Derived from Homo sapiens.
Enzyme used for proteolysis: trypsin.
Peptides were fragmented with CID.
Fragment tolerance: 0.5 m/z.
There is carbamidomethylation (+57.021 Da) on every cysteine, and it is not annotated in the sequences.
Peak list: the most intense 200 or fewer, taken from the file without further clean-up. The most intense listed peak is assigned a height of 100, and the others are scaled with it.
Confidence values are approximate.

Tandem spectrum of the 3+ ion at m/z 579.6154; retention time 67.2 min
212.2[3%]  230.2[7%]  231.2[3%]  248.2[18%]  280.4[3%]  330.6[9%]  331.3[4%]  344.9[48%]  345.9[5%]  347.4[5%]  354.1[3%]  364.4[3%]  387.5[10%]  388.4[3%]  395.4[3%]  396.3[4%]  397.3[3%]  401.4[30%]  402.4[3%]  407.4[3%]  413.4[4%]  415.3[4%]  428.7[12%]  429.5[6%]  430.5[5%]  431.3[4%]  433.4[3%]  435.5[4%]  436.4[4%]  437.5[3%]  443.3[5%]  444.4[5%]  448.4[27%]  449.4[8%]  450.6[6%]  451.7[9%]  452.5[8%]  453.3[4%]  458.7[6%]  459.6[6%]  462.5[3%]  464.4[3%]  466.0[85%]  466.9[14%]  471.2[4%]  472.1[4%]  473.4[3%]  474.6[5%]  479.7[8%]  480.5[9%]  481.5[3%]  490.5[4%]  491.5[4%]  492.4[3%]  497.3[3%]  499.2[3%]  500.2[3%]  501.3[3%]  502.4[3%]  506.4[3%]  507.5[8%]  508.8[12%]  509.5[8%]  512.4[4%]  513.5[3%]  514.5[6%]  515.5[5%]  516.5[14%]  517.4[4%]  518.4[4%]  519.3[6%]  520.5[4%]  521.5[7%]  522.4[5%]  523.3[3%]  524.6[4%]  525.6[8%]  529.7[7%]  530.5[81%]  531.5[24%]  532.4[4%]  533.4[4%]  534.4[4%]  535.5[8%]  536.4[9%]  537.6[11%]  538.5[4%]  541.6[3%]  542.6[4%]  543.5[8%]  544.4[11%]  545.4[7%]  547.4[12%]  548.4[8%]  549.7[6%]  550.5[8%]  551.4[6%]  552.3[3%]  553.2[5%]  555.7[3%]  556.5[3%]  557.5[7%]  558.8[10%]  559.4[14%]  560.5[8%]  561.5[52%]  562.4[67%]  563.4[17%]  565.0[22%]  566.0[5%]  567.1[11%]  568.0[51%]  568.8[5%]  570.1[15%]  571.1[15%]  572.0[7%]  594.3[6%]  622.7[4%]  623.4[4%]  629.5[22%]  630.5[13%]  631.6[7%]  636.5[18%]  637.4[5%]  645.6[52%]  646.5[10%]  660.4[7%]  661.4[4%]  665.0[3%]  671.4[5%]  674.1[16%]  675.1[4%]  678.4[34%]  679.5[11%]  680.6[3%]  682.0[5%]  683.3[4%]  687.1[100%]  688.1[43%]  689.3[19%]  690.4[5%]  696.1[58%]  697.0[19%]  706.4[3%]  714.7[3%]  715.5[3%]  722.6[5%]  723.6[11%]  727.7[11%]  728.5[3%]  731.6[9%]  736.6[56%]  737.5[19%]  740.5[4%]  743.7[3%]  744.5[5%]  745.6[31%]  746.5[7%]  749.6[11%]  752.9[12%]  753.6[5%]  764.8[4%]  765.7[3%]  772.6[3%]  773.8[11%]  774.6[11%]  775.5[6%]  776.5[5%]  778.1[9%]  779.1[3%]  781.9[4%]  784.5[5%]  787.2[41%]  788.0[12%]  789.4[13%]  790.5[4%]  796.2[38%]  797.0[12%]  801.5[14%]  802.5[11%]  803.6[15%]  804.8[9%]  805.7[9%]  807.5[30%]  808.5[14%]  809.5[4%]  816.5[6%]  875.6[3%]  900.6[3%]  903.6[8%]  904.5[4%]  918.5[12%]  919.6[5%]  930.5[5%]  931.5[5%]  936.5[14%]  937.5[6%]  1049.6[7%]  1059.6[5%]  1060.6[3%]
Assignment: QE(-h2o)RYEIEETETVTK (40%); alternatively QERYE(-h2o)IEETETVTK (40%); alternatively QERYEIE(-h2o)ETETVTK (5%)
The peaks do not settle the modification site.
Source protein: Caldesmon (CALD1, Q05682); Measured neutral mass: 1735.824 Da
Marked peaks (first sequence): 248.2 y2 | 344.9 b5(2+) | 347.4 y3 | 401.4 b6(2+) | 448.4 y4 | 449.4 y4+i | 466.0 b7(2+) | 530.5 b8(2+) | 559.4 b4 or y5-H2O | 645.6 b10(2+) | 678.4 y6 | 679.5 y6+i | 696.1 b11(2+) | 736.6 b12-H2O(2+) | 745.6 b12(2+) | 749.6 y12(2+) | 796.2 b13(2+) | 801.5 b6 | 807.5 y7 | 808.5 y7+i | 930.5 b7 | 936.5 y8 | 937.5 y8+i | 1049.6 y9 | 1059.6 b8 | 1060.6 b8+i